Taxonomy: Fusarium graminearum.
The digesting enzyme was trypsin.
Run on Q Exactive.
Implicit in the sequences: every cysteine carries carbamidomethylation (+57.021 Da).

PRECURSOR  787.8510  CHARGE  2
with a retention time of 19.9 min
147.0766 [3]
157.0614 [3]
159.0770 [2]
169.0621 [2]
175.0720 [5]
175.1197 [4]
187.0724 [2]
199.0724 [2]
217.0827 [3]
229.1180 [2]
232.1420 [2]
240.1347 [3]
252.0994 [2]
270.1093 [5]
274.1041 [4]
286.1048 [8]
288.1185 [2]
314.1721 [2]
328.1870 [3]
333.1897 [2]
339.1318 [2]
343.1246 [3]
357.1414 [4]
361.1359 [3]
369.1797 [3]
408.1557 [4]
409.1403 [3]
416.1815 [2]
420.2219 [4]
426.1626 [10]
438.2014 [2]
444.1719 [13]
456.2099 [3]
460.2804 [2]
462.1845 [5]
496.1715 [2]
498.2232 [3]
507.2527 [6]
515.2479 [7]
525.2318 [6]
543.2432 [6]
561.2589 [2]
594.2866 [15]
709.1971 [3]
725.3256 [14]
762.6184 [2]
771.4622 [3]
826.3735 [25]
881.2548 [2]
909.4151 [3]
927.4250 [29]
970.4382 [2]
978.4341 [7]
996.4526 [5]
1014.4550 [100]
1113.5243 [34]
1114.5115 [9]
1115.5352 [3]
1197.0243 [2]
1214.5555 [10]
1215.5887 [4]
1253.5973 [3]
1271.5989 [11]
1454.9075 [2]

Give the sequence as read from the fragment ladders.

Taking the precursor at m/z 787.8510 with its charge of 2+, we get a neutral mass of 1573.687 Da.

y series (read from the C-terminus; start 19.018, water plus a proton):
y1 175.1197: +156.1019 = R
y2 232.1420: +57.0223 = G
y3 333.1897: +101.0477 = T
y4 420.2219: +87.0322 = S
y5 507.2527: +87.0308 = S
y6 594.2866: +87.0339 = S
y7 725.3256: +131.0390 = M
y8 826.3735: +101.0479 = T
y9 927.4250: +101.0515 = T
y10 1014.4550: +87.0300 = S
y11 1113.5243: +99.0693 = V
y13 1271.5989: +158.0746 = possibly A + S, or G + T
Taking the last y ion from MH+ leaves 303.10 = a gap, left open

Stepping through the b ions from the N-terminus, beginning from a proton (1.007):
b2 175.0720: +174.0647 = perhaps S + S
b? 361.1359: +186.0639 = possibly W, or A + D, or E + G
b? 462.1845: +101.0486 = T
b? 561.2589: +99.0744 = V

Joining the ladders at b 175.0720 and y 1271.5989: 129.03 = E
Joining the ladders at b 361.1359 and y 1271.5989: 57.03 = G

What the steps support is [174.0647 Da]EGTVSTTMSSSTGR; they leave the rest open.

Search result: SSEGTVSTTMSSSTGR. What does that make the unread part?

- SS: calculated 174.064, observed 174.0647
Its calculated mass is 1573.689 Da, and the precursor gives 1573.687.

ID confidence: near certain, 99%
Ions assigned: y1 175.1197, y2 232.1420, y3 333.1897, y4 420.2219, y5 507.2527, y6 594.2866, y7 725.3256, y8 826.3735, y9 927.4250, y10 1014.4550, y11 1113.5243, y13 1271.5989, b2 175.0720, b4 361.1359, b5 462.1845, b6 561.2589, y9-H2O 909.4151, y10-H2O 996.4526, y13-H2O 1253.5973, b2-H2O 157.0614, b3-H2O 286.1048, b4-H2O 343.1246, b5-H2O 444.1719, b6-H2O 543.2432, a2 147.0766, internal-GT 159.0770, internal-EG-H2O 169.0621, internal-EG 187.0724, internal-SE-H2O 199.0724, internal-SE 217.0827, internal-EGT-H2O 270.1093, internal-SEG 274.1041, internal-EGT 288.1185